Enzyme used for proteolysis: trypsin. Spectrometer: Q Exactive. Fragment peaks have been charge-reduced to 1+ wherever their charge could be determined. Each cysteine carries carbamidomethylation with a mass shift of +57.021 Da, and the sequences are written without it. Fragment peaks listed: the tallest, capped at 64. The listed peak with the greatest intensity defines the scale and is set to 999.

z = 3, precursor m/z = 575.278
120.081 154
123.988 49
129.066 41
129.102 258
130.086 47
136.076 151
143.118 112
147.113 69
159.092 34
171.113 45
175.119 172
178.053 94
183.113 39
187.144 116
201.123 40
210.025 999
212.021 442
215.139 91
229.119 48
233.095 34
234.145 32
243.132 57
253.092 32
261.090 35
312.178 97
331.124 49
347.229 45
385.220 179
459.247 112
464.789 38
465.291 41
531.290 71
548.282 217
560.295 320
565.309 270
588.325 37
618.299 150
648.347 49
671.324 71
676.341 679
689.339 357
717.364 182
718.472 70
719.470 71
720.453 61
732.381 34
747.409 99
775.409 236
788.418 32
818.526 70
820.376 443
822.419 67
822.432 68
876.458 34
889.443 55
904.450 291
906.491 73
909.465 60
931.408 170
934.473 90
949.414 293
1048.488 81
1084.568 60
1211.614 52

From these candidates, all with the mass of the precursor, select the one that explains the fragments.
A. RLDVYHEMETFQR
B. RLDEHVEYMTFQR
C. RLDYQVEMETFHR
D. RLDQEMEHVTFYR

Answer: C

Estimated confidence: confident
Ion assignments: immonium F = 120.08 | immonium Y = 136.08 | y1 = 175.12 | int. LD-CO = 201.12 | int. LD = 229.12 | int. EM-CO = 233.10 | int. EM = 261.09 | y2 = 312.18 | b3 = 385.22 | y3 = 459.25 | b4 = 548.28 | y4 = 560.30 | a5 = 648.35 | y5-H2O = 671.32 | b5 = 676.34 | y5 = 689.34 | a6 = 747.41 | b6 = 775.41 | y6 = 820.38 | a7 = 876.46 | b7 = 904.45 | y7-H2O = 931.41 | y7 = 949.41 | y8 = 1048.49